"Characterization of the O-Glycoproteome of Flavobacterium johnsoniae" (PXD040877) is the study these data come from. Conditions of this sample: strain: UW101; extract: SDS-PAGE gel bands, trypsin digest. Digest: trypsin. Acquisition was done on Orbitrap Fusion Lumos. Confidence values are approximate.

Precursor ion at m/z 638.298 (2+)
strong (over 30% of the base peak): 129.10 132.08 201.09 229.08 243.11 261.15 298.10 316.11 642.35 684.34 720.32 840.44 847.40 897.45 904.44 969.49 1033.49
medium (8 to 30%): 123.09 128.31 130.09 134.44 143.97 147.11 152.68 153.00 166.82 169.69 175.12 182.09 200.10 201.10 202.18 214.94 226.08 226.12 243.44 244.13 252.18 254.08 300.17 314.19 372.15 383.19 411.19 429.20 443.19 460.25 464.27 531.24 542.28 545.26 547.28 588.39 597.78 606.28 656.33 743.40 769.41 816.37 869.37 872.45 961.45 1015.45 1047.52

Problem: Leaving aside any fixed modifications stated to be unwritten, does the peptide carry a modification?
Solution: Yes. To be listed: oxidation on M8.

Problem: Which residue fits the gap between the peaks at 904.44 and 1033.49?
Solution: The interval measures 129.05 and matches glutamate (E), residue mass 129.04.

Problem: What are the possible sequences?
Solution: NQEAINHM[Oxidation]FR (prob. 99%)

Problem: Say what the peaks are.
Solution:
175.12	y1
606.28	y4
720.32	y5
904.44	y7
1033.49	y8
243.11	b2
372.15	b3
443.19	b4
542.28	y4-64
656.33	y5-64
769.41	y6-64
816.37	y6-17
840.44	y7-64
969.49	y8-64
226.08	b2-17

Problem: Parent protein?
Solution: Glutamyl-tRNA reductase 1 (hemA1, A5FLE3), residues 97 to 106.